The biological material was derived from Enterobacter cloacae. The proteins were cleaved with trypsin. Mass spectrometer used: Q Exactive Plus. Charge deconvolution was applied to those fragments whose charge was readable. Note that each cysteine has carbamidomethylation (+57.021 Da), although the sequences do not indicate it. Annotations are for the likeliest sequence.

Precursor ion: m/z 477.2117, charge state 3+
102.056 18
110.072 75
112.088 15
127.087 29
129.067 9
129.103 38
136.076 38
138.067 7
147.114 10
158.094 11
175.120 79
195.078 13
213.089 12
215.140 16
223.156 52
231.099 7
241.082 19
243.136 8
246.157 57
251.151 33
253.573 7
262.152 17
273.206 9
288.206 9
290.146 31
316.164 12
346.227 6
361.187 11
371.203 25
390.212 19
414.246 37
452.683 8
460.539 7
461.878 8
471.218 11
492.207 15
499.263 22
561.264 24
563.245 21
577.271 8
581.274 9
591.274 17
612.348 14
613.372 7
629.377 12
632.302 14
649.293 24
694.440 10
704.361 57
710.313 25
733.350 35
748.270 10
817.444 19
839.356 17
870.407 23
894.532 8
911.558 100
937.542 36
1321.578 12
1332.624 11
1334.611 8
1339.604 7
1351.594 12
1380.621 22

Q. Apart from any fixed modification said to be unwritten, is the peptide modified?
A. No, none to report.

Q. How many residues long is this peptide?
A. The peptide has 13 residues.

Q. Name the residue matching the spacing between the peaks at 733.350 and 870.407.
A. The peaks are 137.057 apart, matching histidine (H) with residue mass 137.059.

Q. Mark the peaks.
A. a1 102.06, H immonium 110.07, R-17 immonium 112.09, y1-17 158.09, y1 175.12, a2 231.10, b2-18 241.08, y2 290.15, y4 492.21, y5 563.25, y11-18^2 577.27, y7 733.35, y8 870.41

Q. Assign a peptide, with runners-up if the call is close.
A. EEETAHGLASDDR
How sure: 99%
Lower-ranked matches: nothing close

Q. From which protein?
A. GNAT family N-acetyltransferase (HWQ14_01685, A0A7H8U9G1), residues 149 to 161.

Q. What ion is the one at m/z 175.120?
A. You are looking at y1 at m/z 175.120, which corresponds to the last residue (R), charge 1+.

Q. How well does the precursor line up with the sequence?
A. Calc. m/z 477.2112, error +1.1 ppm.

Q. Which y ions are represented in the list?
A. y1, y2, y4, y5, y7 and y8.